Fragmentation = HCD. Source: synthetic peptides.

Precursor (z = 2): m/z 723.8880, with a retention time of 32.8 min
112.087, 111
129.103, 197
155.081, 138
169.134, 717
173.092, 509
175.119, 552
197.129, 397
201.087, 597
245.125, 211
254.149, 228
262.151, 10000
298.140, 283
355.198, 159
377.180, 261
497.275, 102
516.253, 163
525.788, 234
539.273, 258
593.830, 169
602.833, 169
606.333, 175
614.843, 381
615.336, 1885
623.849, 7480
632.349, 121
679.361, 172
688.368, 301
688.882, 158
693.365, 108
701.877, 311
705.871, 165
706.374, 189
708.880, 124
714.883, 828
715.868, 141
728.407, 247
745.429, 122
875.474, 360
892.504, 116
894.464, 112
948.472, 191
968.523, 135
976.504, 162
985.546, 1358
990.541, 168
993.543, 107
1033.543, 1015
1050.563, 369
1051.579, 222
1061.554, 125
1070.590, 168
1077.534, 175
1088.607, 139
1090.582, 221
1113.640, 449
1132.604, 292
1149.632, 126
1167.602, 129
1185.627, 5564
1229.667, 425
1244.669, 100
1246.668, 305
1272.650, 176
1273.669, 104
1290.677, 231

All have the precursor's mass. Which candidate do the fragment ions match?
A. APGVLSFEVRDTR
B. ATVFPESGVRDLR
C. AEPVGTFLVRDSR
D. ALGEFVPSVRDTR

Candidate C, AEPVGTFLVRDSR. Matched ions (b and y): 3 for A, 4 for B, 19 for C and 3 for D.

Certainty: secure
Ion assignments: imm R-NH3 at 112.087; internal PV-CO at 169.134; a2 at 173.092; y1 at 175.119; internal PV at 197.129; b2 at 201.087; y2-NH3 at 245.125; internal PVG at 254.149; y2 at 262.151; b3 at 298.140; internal PVGT at 355.198; y3 at 377.180; y8^2 at 497.275; y4-NH3 at 516.253; y9^2 at 525.788; y11-H2O^2 at 614.843; y11-NH3^2 at 615.336; y11^2 at 623.849; y5 at 632.349; y12-H2O^2 at 679.361; y12^2 at 688.368; p-H2O^2 at 714.883; y6-NH3 at 728.407; y6 at 745.429; y7-NH3 at 875.474; y7 at 892.504; y8-NH3 at 976.504; y8 at 993.543; y9-NH3 at 1033.543; y9 at 1050.563; b10 at 1070.590; y10-NH3 at 1132.604; y10 at 1149.632; b11-H2O at 1167.602; b11 at 1185.627; y11-NH3 at 1229.667; a12 at 1244.669; y11 at 1246.668; b12 at 1272.650